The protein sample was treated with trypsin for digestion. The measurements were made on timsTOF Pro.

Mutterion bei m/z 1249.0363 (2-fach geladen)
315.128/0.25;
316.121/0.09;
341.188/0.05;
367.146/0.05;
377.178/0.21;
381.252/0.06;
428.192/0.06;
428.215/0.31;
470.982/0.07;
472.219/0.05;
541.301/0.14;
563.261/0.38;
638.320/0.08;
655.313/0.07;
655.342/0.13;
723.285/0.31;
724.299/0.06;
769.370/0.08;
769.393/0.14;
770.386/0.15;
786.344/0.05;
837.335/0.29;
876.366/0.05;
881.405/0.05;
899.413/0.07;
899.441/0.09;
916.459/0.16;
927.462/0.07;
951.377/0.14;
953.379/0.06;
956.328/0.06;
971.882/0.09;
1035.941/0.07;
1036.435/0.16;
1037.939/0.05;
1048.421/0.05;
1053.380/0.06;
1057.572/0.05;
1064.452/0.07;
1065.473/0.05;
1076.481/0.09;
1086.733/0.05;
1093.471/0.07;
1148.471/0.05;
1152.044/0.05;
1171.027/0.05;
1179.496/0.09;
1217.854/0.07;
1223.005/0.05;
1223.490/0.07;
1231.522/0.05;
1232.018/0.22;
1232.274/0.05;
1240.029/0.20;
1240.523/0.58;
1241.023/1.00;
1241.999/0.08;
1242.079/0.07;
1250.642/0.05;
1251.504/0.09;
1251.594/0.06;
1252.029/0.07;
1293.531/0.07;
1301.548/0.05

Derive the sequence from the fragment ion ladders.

For the precursor at m/z 1249.0363 in charge state 2+, the neutral mass is 2496.058 Da.

y ladder (C-terminus first), start = water + proton (19.018):
y 377.178: +358.160 = unidentified residues
y 563.261: +186.083 = W
y 723.285: +160.024 = C(+57.02)
y 837.335: +114.050 = N
y 951.377: +114.042 = N
y 1064.452: +113.075 = L/I
y 1179.496: +115.044 = D
y 1293.531: +114.035 = N
Last y -> MH+ (whole peptide): 1203.53 = unidentified residues

b series (read from the N-terminus; start 1.007, a proton):
b 315.128: +314.121 = perhaps Q + W (order unknown)
b 428.215: +113.087 = L/I
b 541.301: +113.086 = L/I
b 655.342: +114.041 = N
b 769.393: +114.051 = N
b 916.459: +147.066 = F
b 1076.481: +160.022 = C(+57.02)

Given the precursor mass, the b ion at 1076.481 and the y ion at 1293.531 break bonds that are 128.06 apart: Q

Putting the steps together: (314.121 Da)LLNNFC[Carbamidomethyl]QNDLNNC[Carbamidomethyl]W(358.160 Da). This is not a full sequence. I and L are not distinguished.

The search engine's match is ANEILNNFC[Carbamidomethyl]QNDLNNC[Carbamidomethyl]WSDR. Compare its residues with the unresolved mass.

Gap 314.121 -> ANE (314.123)
Gap 358.160 -> SDR (358.160)
The whole peptide comes to 2496.055 Da, against 2496.058 measured.

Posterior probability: 99%
Fragment matches:
- b3, 315.13
- y3, 377.18
- b4, 428.22
- b5, 541.30
- y4, 563.26
- b6-NH3, 638.32
- b6, 655.34
- y5, 723.29
- b7, 769.39
- y6, 837.34
- b8-NH3, 899.41
- b8, 916.46
- y7, 951.38
- y8, 1064.45
- b9, 1076.48
- y9, 1179.50
- precursor-H2O++, 1240.03
- precursor-NH3++, 1240.52
- precursor-NH3++ 13C, 1241.02
- y10, 1293.53
- b11-NH3, 1301.55